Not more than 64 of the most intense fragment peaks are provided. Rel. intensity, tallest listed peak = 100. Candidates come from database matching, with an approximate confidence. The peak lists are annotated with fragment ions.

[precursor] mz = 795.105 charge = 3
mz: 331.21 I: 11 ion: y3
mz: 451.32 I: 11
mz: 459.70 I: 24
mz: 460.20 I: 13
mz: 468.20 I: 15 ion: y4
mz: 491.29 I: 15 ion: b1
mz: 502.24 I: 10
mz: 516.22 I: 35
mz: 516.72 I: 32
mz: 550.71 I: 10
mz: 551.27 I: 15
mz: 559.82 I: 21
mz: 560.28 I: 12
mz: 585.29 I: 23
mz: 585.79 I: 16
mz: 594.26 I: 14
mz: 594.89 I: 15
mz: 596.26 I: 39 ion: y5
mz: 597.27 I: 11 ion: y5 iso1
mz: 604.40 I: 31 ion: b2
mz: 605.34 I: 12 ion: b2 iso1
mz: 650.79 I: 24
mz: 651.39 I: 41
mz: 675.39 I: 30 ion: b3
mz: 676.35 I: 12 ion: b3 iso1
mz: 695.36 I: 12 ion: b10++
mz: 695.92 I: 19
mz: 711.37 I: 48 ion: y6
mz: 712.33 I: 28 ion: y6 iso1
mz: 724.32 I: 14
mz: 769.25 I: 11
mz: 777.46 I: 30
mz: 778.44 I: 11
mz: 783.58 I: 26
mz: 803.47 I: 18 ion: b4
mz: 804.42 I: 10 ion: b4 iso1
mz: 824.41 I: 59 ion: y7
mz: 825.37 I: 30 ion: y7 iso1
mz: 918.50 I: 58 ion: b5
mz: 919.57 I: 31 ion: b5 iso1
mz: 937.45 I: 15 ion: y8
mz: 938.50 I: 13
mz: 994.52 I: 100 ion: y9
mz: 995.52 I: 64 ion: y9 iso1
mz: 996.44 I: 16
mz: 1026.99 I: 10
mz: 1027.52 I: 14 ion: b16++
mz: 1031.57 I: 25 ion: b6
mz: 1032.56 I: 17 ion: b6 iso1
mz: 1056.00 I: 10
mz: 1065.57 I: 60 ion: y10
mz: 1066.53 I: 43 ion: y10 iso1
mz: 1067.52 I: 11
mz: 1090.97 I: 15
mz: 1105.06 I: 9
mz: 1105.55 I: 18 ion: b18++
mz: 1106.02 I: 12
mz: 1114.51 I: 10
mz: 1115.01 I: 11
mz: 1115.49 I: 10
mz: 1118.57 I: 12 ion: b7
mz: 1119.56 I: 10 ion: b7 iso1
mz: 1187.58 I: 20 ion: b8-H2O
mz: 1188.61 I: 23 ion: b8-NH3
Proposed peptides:
1. (+304.21)-WIAQDLSSLAGLLDQHGVR: near certain
Monoisotopic mass: 2382.2980 Da
Share of listed intensity explained: 62%
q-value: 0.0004
From protein: Prostamide/prostaglandin F synthase (PRXL2B, Q8TBF2)
Position in protein: 49-67
Taxon: Homo sapiens
Measured neutral mass: 2382.293 Da

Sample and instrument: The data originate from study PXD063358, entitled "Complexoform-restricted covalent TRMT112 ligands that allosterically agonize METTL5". This one is from Homo sapiens. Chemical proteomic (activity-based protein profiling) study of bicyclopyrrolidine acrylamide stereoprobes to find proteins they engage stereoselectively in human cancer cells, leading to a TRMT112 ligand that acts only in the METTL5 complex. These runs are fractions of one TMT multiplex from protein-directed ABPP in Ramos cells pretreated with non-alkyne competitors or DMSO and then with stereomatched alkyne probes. Conditions of this sample: strain: Ramos; material: cells; extract: streptavidin enrichment of probe-labelled proteins (protein-directed ABPP); method: TMT multiplex, MS3, Orbitrap; multiplexed conditions: DMSO or competitors FWG-1A, FWG-1B, FWG-2A, FWG-2B (50 µM, 3 h) followed by alkyne probes FWG-3A, FWG-3B, FWG-4A, FWG-4B (10 µM, 1 h); fraction: 10. The enzyme used for digestion was trypsin. Fragmentation method: CID. Fragment masses are of low resolution, good to about 0.5 m/z.